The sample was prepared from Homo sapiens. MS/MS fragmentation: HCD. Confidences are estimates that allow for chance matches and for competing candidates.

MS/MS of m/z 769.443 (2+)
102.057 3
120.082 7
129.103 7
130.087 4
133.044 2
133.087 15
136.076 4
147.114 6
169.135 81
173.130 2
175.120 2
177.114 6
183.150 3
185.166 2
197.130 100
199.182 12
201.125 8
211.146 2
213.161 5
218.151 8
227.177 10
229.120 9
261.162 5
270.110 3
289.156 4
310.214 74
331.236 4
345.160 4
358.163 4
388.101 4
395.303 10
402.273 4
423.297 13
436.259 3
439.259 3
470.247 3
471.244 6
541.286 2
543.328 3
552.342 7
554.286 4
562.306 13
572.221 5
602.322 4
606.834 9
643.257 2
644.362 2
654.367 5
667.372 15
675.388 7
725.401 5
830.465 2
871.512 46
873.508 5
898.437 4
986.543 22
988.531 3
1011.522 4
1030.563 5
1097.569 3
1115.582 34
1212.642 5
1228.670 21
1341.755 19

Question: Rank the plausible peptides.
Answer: PVLLEDPVLC[+57.0215]ALAK, very high

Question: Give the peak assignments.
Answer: 102.06 = imm E | 129.10 = y1-H2O | 130.09 = y1-NH3 | 133.04 = imm C(cam) | 147.11 = y1 | 169.14 = a2 | 185.17 = internal-VL-CO | 197.13 = b2 | 199.18 = internal-LL-CO | 201.13 = y2-NH3 | 213.16 = internal-VL | 218.15 = y2 | 227.18 = internal-LL | 310.21 = b3 | 331.24 = y3 | 345.16 = internal-LC[+57.0215]A | 358.16 = internal-LED | 395.30 = a4 | 402.27 = y4 | 423.30 = b4 | 436.26 = y8²⁺ | 470.25 = internal-PVLC[+57.0215] | 471.24 = internal-LLED | 541.29 = internal-PVLC[+57.0215]A | 552.34 = b5 | 562.31 = y5 | 654.37 = internal-PVLC[+57.0215]AL | 667.37 = b6 | 675.39 = y6 | 871.51 = y8 | 986.54 = y9 | 1097.57 = y10-H2O | 1115.58 = y10 | 1228.67 = y11 | 1341.76 = y12

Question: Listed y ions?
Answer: y1, y2, y3, y4, y5, y6, y8, y9, y10, y11 and y12.

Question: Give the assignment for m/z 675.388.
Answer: The ion y6 gives the peak at m/z 675.388; it corresponds to the last 6 residues (LCALAK), charge 1+.